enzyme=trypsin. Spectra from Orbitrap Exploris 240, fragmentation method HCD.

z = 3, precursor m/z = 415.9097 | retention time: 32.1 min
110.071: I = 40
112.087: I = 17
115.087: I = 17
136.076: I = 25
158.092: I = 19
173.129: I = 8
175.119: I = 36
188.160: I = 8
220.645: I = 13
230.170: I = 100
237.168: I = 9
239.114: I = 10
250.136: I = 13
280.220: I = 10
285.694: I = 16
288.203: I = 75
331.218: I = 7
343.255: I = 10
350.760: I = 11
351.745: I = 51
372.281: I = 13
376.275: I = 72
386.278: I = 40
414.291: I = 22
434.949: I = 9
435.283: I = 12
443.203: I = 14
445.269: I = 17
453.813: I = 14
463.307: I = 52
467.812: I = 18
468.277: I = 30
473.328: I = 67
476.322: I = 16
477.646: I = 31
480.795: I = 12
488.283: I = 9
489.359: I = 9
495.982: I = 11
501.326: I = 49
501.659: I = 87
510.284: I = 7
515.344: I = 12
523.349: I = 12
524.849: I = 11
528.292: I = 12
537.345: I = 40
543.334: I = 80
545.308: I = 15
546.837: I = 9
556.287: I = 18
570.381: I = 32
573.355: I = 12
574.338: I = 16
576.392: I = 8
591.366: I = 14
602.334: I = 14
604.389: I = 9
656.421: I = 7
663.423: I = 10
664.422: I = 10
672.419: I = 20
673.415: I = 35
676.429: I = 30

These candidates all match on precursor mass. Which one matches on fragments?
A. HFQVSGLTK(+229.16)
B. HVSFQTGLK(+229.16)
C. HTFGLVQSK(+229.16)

HTFGLVQSK(+229.16), candidate C.

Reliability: firm, 99%
Assignments: 110.071 (imm H); 230.170 (whole tag); 239.114 (b2); 376.275 (y1); 443.203 (b4); 463.307 (y2); 528.292 (a5); 556.287 (b5); 573.355 (y3-H2O); 574.338 (y3-NH3); 591.366 (y3); 672.419 (y4-H2O)